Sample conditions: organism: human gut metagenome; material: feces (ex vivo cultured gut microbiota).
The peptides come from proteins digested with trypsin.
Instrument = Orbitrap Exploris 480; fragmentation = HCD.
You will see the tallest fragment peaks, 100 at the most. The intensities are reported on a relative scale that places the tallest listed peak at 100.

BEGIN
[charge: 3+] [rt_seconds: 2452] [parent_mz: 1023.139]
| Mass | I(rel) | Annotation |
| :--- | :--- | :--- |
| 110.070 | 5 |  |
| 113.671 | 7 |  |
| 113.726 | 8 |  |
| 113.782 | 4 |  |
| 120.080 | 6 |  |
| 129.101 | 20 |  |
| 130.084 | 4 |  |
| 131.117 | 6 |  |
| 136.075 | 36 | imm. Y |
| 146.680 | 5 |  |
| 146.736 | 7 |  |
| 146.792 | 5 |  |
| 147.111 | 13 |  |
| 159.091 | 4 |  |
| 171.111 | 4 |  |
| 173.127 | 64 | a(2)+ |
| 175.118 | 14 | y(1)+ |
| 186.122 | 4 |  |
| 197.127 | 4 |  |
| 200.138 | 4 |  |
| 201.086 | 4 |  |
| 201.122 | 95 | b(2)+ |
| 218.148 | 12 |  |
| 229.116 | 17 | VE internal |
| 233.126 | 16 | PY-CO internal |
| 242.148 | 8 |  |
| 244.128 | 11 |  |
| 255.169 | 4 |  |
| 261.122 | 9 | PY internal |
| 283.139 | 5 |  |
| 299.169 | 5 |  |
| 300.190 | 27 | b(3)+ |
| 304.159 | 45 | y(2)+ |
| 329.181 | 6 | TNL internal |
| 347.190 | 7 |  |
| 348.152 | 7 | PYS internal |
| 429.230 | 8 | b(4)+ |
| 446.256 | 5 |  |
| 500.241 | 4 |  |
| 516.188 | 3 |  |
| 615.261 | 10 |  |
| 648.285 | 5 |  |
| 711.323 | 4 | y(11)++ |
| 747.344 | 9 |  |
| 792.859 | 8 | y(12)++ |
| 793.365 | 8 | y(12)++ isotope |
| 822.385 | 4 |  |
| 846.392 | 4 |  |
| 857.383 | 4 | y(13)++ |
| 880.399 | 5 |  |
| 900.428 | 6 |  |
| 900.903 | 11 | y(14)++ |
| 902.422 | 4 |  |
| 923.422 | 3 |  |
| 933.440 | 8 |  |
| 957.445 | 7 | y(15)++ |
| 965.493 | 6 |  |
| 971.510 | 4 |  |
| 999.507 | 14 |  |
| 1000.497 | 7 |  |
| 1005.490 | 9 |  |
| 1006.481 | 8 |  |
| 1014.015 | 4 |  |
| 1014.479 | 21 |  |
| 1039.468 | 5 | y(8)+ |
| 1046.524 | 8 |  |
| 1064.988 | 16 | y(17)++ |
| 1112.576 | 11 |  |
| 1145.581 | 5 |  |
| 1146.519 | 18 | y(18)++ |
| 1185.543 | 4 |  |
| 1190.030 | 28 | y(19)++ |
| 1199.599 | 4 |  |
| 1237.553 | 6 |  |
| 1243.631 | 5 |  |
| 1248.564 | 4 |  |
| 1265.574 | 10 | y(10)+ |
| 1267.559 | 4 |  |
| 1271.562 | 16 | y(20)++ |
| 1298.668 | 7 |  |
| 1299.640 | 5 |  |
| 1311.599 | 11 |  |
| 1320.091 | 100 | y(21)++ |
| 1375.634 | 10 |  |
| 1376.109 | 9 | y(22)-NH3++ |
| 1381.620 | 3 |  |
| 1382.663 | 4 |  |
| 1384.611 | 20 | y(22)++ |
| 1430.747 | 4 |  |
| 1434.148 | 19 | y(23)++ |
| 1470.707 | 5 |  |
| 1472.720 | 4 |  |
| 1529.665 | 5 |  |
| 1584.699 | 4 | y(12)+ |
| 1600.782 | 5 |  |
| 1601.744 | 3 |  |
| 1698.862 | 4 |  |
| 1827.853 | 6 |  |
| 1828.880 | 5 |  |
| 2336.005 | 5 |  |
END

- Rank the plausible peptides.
  TVVEPYSYTNLSEYRPESIEQYDER
Conf.: confident, 99%

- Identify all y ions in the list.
  y1, y2, y8, y10, y11, y12, y13, y14, y15, y17, y18, y19, y20, y21, y22 and y23.

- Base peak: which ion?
  The peak at m/z 1320.091 is assigned to y(21)++, which represents the last 21 residues (PYSYTNLSEYRPESIEQYDER), charge 2+.